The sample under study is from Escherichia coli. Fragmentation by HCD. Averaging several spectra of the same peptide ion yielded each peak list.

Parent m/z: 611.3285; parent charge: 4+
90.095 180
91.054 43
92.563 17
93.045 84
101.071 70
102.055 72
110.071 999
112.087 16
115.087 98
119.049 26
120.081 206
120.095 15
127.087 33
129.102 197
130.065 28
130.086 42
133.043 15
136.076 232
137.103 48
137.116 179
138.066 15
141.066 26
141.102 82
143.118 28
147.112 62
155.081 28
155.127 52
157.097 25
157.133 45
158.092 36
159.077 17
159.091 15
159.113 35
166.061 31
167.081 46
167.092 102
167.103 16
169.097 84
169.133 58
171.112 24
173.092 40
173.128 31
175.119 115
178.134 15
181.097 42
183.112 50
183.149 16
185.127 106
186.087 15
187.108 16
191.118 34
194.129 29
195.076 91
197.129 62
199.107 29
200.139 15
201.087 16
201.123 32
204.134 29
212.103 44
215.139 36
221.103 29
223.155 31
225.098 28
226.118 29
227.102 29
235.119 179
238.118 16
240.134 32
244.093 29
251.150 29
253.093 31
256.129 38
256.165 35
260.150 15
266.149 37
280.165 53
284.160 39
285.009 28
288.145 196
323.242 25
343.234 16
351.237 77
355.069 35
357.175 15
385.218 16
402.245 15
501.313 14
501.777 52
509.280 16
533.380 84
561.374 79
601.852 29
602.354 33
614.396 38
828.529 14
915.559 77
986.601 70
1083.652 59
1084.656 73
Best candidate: DSLEM[+15.9949]ARFGAKHPASTLLVAGVR
Conf.: strong
Other possibilities: -
Molecular formula: C106H176N32O32S
Share of listed intensity explained: 32%
Protein match: Quinolinate synthase (nadA, P11458)
Location: 67-89
Species: Escherichia coli
Ions assigned:
- 175.12: y1+
- 402.25: y4+
- 501.31: y5+
- 614.40: y6+
- 828.53: y8+
- 915.56: y9+
- 986.60: y10+
- 1083.65: y11+
- 158.09: y1-NH3+
- 385.22: y4-NH3+
- 601.85: y12-H2O++
- 238.12: int. PAS-H2O
- 256.13: int. PAS
- 357.18: int. PAST
- 102.06: immonium E
- 110.07: immonium H
- 112.09: immonium R-NH3
- 120.08: immonium F
- 602.35: y12-H2O++ iso1
- 1084.66: y11+ iso1